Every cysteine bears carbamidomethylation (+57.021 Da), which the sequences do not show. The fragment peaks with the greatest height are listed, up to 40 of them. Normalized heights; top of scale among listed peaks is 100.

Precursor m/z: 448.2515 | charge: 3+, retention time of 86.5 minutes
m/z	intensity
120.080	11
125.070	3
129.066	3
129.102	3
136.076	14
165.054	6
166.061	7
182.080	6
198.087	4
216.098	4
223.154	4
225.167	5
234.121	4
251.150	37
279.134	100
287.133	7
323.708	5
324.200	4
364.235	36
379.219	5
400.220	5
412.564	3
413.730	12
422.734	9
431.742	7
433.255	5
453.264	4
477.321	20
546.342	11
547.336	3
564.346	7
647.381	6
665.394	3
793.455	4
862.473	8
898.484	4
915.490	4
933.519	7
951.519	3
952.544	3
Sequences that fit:
1. IHLISTQSAIPY: confident, 99%
Modifications: none
Calculated monoisotopic mass: 1341.7293 Da
Mass error: +2.5 ppm
Share of listed intensity explained: 75%
Cleavages seen: 9 of 11
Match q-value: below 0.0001
Species: Homo sapiens
Observed mass: 1341.733 Da
Assigned peaks:
immonium Y	136.076
y1	182.080
internal QS-H2O	198.087
internal QS	216.098
a2	223.154
b2	251.150
y2	279.134
internal QSA	287.133
b6-H2O 2+	324.200
b3	364.235
internal QSAI	400.220
b8-H2O 2+	431.742
b4	477.321
b5-H2O	546.342
b5	564.346
b6-H2O	647.381
b6	665.394
b7	793.455
b8-H2O	862.473
b9-H2O	933.519
b9	951.519

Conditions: Species of origin: Homo sapiens. The study compares the secreted proteome of human bone marrow mesenchymal stromal cells with that of leukocyte- and platelet-rich fibrin, an established growth-factor therapy, in the context of wound healing and regeneration. Conditioned media from three donors per group were analysed by label-free quantitative proteomics, with an additional pooled sample per group. Conditioned media (48 h supplement-free culture or L-PRF), 3 kDa ultrafiltration, BCA assay, 10 µg protein trypsin digested; 0.5 µg peptides on Ultimate 3000 nano-LC with Orbitrap Exploris 480, label-free quantitation. The sample: material: L-PRF conditioned medium; extract: conditioned medium, 3 kDa ultrafiltration. Proteolysis: trypsin. Fragmentation by HCD.